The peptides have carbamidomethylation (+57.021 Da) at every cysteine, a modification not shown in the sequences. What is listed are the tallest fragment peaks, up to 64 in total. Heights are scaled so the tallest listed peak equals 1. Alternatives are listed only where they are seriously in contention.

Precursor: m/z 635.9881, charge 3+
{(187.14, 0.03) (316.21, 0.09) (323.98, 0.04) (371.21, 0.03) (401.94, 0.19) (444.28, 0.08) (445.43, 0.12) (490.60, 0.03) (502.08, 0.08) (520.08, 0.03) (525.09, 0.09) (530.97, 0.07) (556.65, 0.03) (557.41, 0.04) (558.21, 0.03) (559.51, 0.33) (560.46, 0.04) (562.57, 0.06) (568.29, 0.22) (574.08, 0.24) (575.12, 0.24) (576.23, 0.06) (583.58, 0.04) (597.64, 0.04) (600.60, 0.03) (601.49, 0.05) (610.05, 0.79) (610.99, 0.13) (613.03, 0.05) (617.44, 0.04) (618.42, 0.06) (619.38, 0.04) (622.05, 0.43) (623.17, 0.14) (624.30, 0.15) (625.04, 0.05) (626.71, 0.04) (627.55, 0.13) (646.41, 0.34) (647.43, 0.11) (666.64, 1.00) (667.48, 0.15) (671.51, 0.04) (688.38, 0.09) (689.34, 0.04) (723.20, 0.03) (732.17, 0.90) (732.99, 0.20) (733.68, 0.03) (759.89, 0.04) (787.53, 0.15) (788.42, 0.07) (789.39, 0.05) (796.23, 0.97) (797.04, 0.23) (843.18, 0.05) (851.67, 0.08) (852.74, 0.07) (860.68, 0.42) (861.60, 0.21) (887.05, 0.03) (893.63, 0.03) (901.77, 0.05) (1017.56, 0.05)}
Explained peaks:
646.41	y5
401.94	y6^2 +R
445.43	y7^2 +S
502.08	y8^2 +L
559.51	y9^2 +D
610.05	y10^2 +T
666.64	y11^2 +L
732.17	y12^2 +M
796.23	y13^2 +Q
860.68	y14^2 +E
574.08	y14^3
187.14	b2 +DA
316.21	b3 +E
444.28	b4 +Q
575.12	b5 +M
688.38	b6 +L
1017.56	b9 +TDL
622.05	b11-18^2
576.23	b5 isotope
647.43	y5 isotope
689.34	b6 isotope
Suggested sequence: DAEQMLTDLSRPINFR (prob. 0.99)
Modified residues: none
Formula: C81H132N24O27S
Calculated mass: 1904.9414 Da
Mass error: +0.5 ppm
Matched intensity: 67%
Bonds covered: 10 of 15
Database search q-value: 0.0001
Residues whose order the peaks leave open: D1-A2, P12-R16

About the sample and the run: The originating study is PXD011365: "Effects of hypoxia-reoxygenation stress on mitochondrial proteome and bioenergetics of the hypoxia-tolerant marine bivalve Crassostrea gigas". The specimen is from Magallana gigas. Sample conditions: material: gill mitochondria; extract: phosphoprotein-enriched mitochondrial proteins. Enzymatic digestion was performed using trypsin. Fragments were measured at unit resolution, so match them within 0.5 m/z.